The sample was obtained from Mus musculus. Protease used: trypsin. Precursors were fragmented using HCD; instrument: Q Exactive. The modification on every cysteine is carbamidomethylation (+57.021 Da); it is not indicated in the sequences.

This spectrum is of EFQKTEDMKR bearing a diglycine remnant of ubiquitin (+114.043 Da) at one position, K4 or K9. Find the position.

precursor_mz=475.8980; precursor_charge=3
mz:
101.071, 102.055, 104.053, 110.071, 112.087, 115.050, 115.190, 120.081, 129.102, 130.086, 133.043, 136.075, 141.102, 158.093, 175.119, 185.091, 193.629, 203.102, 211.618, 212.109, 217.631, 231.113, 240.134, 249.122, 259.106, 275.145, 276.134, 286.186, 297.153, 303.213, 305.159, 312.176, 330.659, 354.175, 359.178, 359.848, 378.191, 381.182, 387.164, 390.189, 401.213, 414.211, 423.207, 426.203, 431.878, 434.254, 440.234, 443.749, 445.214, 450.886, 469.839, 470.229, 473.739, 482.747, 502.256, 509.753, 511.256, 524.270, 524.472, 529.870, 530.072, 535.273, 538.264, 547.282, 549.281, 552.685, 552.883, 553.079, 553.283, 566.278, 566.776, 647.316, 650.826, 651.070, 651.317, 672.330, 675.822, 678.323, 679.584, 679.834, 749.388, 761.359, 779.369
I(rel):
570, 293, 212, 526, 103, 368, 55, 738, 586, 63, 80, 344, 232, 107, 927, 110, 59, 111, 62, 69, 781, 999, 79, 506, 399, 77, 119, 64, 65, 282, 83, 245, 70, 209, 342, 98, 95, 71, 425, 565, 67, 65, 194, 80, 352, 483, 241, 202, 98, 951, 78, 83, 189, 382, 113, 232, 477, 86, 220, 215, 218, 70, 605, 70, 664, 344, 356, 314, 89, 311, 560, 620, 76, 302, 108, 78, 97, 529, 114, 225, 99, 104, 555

y3 2+ at 217.631, y4 at 549.281 and b4 at 647.316 will fit K4 but will not fit K9. So it is K4: EFQK(gg)TEDMKR.

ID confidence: near certain, 99%
Fragment assignments: {"101.071": "immonium Q", "102.055": "a1", "104.053": "immonium M", "112.087": "immonium R-NH3", "120.081": "immonium F", "158.093": "y1-NH3", "175.119": "y1", "217.631": "y3 2+", "249.122": "a2", "259.106": "b2-H2O", "275.145": "y4 2+", "276.134": "internal FQ", "286.186": "y2-NH3", "303.213": "y2", "330.659": "y5-H2O 2+", "381.182": "y6-H2O 2+", "387.164": "b3-H2O", "390.189": "y6 2+", "434.254": "y3", "502.256": "y7-H2O 2+", "511.256": "y7 2+", "549.281": "y4", "566.278": "y8-H2O 2+", "566.776": "y8-NH3 2+", "647.316": "b4", "678.323": "y5", "761.359": "y6-H2O", "779.369": "y6"}